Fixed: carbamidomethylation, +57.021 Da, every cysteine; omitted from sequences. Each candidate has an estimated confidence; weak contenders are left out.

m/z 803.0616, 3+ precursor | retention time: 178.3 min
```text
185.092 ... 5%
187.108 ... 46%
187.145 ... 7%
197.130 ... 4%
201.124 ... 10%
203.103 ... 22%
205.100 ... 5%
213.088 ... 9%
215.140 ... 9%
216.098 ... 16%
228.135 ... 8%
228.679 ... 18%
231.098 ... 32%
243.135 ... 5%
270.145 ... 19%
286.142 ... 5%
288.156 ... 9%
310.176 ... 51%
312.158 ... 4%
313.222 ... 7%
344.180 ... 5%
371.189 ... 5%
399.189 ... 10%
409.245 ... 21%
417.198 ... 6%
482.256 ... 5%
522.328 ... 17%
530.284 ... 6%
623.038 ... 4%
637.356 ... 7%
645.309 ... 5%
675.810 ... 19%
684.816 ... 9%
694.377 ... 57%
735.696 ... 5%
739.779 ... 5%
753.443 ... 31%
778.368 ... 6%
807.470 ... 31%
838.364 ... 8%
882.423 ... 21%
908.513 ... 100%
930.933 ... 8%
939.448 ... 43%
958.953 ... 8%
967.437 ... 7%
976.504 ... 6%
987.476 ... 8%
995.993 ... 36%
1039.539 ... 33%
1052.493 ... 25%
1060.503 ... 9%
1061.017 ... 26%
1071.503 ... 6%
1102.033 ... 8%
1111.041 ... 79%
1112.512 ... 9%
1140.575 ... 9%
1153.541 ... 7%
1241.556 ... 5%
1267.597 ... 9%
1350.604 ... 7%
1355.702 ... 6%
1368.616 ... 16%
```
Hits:
1. SVTELNGDTITNTMTLGDIVYK with a sodium ion in place of a proton (+21.982 Da) (unlocalised) (0.90)
Protein: Fatty acid-binding protein, liver (Fabp1, P12710)
Labelled peaks: y2 (310.176) | y3 (409.245) | y4 (522.328) | y5 (637.356) | y6 (694.377) | y7 (807.470) | y8 (908.513) | y9 (1039.539) | y12 (1355.702) | y16++ (882.423) | y17++ (939.448) | y18++ (995.993) | y19++ (1060.503) | y20++ (1111.041) | b2 (187.108) | b3 (288.156) | b4 (417.198) | b5 (530.284) | b8 (838.364) | b10 (1052.493) | b11 (1153.541) | b12 (1267.597) | b13 (1368.616) | y17-NH3++ (930.933) | y18-NH3++ (987.476) | y20-H2O++ (1102.033) | b3-H2O (270.145) | b4-H2O (399.189) | b13-H2O (1350.604) | internal TI-CO (187.145) | internal TI-H2O (197.130) | internal VT (201.124) | internal TE-CO (203.103) | internal TE-H2O (213.088) | internal TI (215.140) | internal TN (216.098) | internal LN (228.135) | internal TE (231.098) | internal EL (243.135) | internal LGD (286.142) | internal TEL (344.180)

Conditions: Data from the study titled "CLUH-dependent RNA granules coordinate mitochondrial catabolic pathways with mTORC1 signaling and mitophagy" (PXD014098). Species of origin: Mus musculus. Sample conditions: material: primary hepatocytes; genotype: liver-specific Cluh knockout. Proteins were proteolysed with trypsin. Fragment spectra were generated by HCD and measured on Q Exactive.